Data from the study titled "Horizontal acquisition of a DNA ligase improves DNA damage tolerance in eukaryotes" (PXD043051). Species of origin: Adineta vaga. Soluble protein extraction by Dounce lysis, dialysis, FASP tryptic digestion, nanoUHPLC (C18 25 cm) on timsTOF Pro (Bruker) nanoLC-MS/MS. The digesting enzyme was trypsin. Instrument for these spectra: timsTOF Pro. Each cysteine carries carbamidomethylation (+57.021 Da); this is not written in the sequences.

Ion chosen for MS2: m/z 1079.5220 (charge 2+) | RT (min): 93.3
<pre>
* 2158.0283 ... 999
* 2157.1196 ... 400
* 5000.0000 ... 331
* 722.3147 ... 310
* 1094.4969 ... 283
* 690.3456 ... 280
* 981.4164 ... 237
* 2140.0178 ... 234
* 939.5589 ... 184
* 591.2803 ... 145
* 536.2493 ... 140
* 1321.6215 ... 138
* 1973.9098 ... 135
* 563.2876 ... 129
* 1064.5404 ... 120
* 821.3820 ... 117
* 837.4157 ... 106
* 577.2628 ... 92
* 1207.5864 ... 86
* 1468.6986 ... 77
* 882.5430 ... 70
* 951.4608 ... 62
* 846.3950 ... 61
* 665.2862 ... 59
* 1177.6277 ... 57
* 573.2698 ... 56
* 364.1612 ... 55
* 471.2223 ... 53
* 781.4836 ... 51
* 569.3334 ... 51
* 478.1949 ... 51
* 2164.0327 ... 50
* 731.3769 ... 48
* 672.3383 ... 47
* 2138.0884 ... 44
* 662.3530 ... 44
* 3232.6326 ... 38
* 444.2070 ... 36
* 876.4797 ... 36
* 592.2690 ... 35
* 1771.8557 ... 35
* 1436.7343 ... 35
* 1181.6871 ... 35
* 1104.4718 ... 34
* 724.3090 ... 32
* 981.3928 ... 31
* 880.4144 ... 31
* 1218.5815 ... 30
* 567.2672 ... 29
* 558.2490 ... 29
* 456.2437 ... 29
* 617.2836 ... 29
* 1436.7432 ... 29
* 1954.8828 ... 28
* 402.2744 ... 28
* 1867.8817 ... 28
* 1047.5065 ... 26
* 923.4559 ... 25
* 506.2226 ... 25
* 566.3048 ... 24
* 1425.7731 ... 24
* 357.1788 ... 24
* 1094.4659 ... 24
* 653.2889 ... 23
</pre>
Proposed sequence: AISDGFVFNILCVGETACGK [near certain, 99%]
Mods: only the fixed ones; Formula: C94H148N24O30S2; Theoretical neutral mass: 2157.0235 Da; Precursor neutral mass: 2157.029 Da; Stretches of unproven order: A1-I2, S3-D4, T16-A17, G19-K20
Ions assigned:
y3	364.1612
b5	444.2070
y5	536.2493
b6-H2O	573.2698
b6	591.2803
a7	662.3530
y6	665.2862
b7-H2O	672.3383
b7	690.3456
y7	722.3147
y8	821.3820
b8	837.4157
a9	923.4559
b9	951.4608
y9	981.4164
b10-NH3	1047.5065
b10	1064.5404
y10	1094.4969
b11	1177.6277
y11	1207.5864
y12	1321.6215
b13	1436.7343
y13	1468.6986
y16	1771.8557
b18	1954.8828
y18	1973.9098
p	2158.0283